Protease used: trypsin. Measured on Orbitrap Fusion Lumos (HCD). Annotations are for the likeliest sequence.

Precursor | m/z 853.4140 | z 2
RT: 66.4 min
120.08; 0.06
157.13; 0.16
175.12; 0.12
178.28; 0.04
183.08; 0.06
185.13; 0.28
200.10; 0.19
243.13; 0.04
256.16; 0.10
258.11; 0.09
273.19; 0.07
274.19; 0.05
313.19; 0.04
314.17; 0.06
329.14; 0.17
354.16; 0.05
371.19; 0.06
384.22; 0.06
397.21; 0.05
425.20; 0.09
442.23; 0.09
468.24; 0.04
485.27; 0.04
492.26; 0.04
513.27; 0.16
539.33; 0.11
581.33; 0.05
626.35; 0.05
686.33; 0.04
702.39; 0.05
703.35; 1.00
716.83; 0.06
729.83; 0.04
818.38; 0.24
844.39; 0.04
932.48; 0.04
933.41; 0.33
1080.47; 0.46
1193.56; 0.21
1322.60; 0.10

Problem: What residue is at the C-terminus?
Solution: Arginine, symbol R.

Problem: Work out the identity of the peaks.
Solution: {"y1": 175.12, "y2": 274.19, "y4": 492.26, "y6": 703.35, "y7": 818.38, "y8": 933.41, "y9": 1080.47, "y10": 1193.56, "y11": 1322.60, "b2": 185.13, "b3": 256.16, "b4": 384.22, "b5": 513.27, "b6": 626.35, "y6-NH3": 686.33, "y12-H2O(2+)": 716.83, "a2": 157.13, "a5": 485.27, "int AQ": 200.10, "int EL": 243.13, "int QE": 258.11, "int LAQ": 313.19, "int AQE": 329.14, "int QEL": 371.19, "int LAQE": 442.23, "imm(F)": 120.08}

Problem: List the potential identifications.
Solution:
1. ALAQELFDDPNSMVR - near certain, 99%

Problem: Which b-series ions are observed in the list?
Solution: b2, b3, b4, b5 and b6.

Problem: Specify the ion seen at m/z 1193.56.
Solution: The peak at m/z 1193.56 is the ion y10, which here means the last 10 residues (LFDDPNSMVR), charge 1+.